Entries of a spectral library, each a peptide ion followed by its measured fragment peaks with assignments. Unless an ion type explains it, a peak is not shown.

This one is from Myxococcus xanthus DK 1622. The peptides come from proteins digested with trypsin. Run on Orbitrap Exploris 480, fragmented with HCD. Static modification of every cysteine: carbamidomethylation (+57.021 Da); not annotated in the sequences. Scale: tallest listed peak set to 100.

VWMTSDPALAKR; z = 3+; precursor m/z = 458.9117
258.1605	47	a2
286.1040	7	internal-TSD-H2O
286.1559	37	b2
290.1329	11	internal-WM-CO
303.2155	3	y2
304.1157	9	internal-TSD
318.1287	7	internal-WM
328.2167	63	y6++
374.2517	16	y3
385.7265	11	y7++
429.2461	14	y8++
435.1541	12	internal-MTSD
470.7652	5	y9-H2O++
479.7698	30	y9++
487.3362	20	y4
536.2889	9	y10-H2O++
545.2905	40	y10++
558.3728	14	y5
655.4264	100	y6
770.4465	19	y7
857.4836	35	y8
958.5347	26	y9
ID confidence: 99%

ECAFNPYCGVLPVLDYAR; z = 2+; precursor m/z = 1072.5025
343.1085	28	b3-H2O
361.1180	22	b3
490.1762	10	b4-H2O
761.8934	17	y13++
833.4555	63	y7
865.3251	9	b7-NH3
946.5405	36	y8
1102.6244	30	y10
1262.6572	36	y11
1425.7213	11	y12
1522.7755	100	y13
1636.8190	22	y14
1854.9208	9	y16
ID confidence: 99%

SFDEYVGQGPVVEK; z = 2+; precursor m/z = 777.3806
258.1445	10	y2-H2O
263.1013	5	internal-FD
276.1565	13	y2
293.1141	4	internal-EY
350.1346	33	b3
375.2235	12	y3
408.1387	15	internal-DEY
451.1839	6	a4
461.1660	10	b4-H2O
479.1741	18	b4
538.2968	7	y10++
571.3456	8	y5
614.2457	13	a5
624.2268	10	b5-H2O
628.3682	36	y6
642.2376	12	b5
723.2973	5	b6-H2O
739.4008	7	y7-NH3
741.3102	7	b6
756.4236	8	y7
813.4468	100	y8
912.5123	59	y9
965.3936	14	b9-H2O
1075.5804	33	y10
1204.6154	10	y11
1319.6509	19	y12
ID confidence: 99%